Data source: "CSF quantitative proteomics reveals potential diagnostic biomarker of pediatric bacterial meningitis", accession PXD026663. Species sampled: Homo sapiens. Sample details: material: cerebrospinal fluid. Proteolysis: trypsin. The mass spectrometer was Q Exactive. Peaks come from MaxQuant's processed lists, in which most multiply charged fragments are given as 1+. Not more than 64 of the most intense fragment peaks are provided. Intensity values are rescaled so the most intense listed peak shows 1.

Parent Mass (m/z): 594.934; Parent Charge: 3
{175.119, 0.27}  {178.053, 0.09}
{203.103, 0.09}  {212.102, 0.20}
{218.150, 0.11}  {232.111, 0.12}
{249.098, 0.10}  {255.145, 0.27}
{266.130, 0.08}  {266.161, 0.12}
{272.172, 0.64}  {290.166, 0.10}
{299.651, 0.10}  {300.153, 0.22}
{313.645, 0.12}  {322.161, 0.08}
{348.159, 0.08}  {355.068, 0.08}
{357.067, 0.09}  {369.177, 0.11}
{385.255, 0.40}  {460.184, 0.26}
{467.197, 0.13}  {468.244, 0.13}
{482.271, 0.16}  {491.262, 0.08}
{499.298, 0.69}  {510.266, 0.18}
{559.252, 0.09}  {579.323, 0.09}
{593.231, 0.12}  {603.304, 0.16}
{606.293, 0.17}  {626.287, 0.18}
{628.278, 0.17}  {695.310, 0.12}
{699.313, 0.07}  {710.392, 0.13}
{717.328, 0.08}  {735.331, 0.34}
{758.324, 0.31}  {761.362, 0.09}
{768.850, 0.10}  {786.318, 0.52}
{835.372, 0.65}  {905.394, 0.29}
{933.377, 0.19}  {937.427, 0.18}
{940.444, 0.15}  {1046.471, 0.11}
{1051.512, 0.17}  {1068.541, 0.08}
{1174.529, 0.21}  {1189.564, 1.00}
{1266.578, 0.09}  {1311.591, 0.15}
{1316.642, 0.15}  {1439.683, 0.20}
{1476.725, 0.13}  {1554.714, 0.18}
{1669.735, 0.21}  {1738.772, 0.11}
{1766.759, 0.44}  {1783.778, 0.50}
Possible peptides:
#1 (cam)-IEC(cam)VSAETTEDC(cam)IAK: 55%
#2 IE(cam)C(cam)VSAETTEDC(cam)IAK: 20%
The doubt is over which residue is modified.
Identified fragments (top candidate):
{175.119, 0.27}[?]  {178.053, 0.09}[?]
{203.103, 0.09}[?]  {212.102, 0.20}[?]
{218.150, 0.11}[y2]  {232.111, 0.12}[?]
{249.098, 0.10}[?]  {255.145, 0.27}[?]
{266.130, 0.08}[?]  {266.161, 0.12}[?]
{272.172, 0.64}[?]  {290.166, 0.10}[?]
{299.651, 0.10}[?]  {300.153, 0.22}[b2]
{313.645, 0.12}[?]  {322.161, 0.08}[?]
{348.159, 0.08}[?]  {355.068, 0.08}[?]
{357.067, 0.09}[?]  {369.177, 0.11}[?]
{385.255, 0.40}[?]  {460.184, 0.26}[b3]
{467.197, 0.13}[?]  {468.244, 0.13}[?]
{482.271, 0.16}[?]  {491.262, 0.08}[y4]
{499.298, 0.69}[?]  {510.266, 0.18}[?]
{559.252, 0.09}[b4]  {579.323, 0.09}[?]
{593.231, 0.12}[?]  {603.304, 0.16}[?]
{606.293, 0.17}[y5]  {626.287, 0.18}[?]
{628.278, 0.17}[b5-18]  {695.310, 0.12}[?]
{699.313, 0.07}[b6-18]  {710.392, 0.13}[?]
{717.328, 0.08}[b6]  {735.331, 0.34}[y6]
{758.324, 0.31}[?]  {761.362, 0.09}[?]
{768.850, 0.10}[?]  {786.318, 0.52}[?]
{835.372, 0.65}[?]  {905.394, 0.29}[?]
{933.377, 0.19}[?]  {937.427, 0.18}[y8]
{940.444, 0.15}[?]  {1046.471, 0.11}[?]
{1051.512, 0.17}[?]  {1068.541, 0.08}[?]
{1174.529, 0.21}[?]  {1189.564, 1.00}[?]
{1266.578, 0.09}[?]  {1311.591, 0.15}[?]
{1316.642, 0.15}[?]  {1439.683, 0.20}[?]
{1476.725, 0.13}[?]  {1554.714, 0.18}[?]
{1669.735, 0.21}[?]  {1738.772, 0.11}[?]
{1766.759, 0.44}[?]  {1783.778, 0.50}[?]